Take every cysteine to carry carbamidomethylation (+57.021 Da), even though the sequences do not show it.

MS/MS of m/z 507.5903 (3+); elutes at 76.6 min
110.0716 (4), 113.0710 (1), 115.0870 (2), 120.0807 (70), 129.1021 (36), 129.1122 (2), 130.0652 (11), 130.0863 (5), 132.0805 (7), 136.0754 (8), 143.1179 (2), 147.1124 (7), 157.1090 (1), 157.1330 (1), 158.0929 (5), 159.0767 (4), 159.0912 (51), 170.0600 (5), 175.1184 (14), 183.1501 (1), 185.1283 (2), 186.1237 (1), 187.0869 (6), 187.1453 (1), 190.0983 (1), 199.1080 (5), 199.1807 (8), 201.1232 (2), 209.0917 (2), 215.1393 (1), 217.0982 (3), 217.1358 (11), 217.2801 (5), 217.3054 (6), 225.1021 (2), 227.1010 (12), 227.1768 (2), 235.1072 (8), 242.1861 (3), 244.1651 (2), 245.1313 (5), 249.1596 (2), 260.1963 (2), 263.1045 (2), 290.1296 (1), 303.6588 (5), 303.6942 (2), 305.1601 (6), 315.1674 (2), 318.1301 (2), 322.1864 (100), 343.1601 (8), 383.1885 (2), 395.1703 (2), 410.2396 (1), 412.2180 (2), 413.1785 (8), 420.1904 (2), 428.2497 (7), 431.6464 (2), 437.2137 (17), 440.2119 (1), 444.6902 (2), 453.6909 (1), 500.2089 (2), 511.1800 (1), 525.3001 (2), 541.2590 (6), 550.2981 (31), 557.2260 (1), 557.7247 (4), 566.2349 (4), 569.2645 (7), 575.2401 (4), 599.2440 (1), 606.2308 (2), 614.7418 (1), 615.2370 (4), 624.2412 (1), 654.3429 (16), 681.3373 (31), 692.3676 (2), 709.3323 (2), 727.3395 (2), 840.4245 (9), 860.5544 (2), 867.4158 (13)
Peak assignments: 175.1184 y1 +R, 322.1864 y2 +F, 437.2137 y3 +D, 550.2981 y4 +L, 681.3373 y5 +M, 867.4158 y6 +W, 242.1861 b2 +IK, 428.2497 b4 +GE, 525.3001 b5 +P, 654.3429 b6 +E, 840.4245 b7 +W, 157.1090 y1-18, 158.0929 y1-17, 305.1601 y2-17, 420.1904 y3-17, 410.2396 b4-18, 186.1237 internal KG, 199.1080 internal EP-28, 209.0917 internal EP-18, 217.1358 internal ML-28, 227.1010 internal EP, 235.1072 internal DF-28, 245.1313 internal ML, 263.1045 internal DF, 315.1674 internal KGE, 395.1703 internal PEW-18, 412.2180 internal KGEP, 413.1785 internal PEW, 120.0807 Imm-F, 129.1122 Imm-R, 159.0912 Imm-W
What it could be:
* IKGEPEWMLDFR, firm
Molecular formula: C70H105N17O19S
Calculated mass: 1519.7493 Da
Error: -0.2 ppm
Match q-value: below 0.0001
From protein: Fe-S cluster assembly protein SufB (sufB, A0AAX1K1K6)
Residues: 46-57
Protein's organism: Streptococcus mutans
Residues whose order the peaks leave open: I1-K2, G3-E4

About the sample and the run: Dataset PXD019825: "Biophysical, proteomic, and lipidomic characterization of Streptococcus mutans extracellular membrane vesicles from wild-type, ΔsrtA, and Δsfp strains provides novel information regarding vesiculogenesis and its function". Sampled organism(s): Streptococcus mutans serotype C. The sample: material: cytoplasmic membrane; medium: Terleckyj defined medium; genotype: wild type. Digest: trypsin. Data acquired on Q Exactive HF.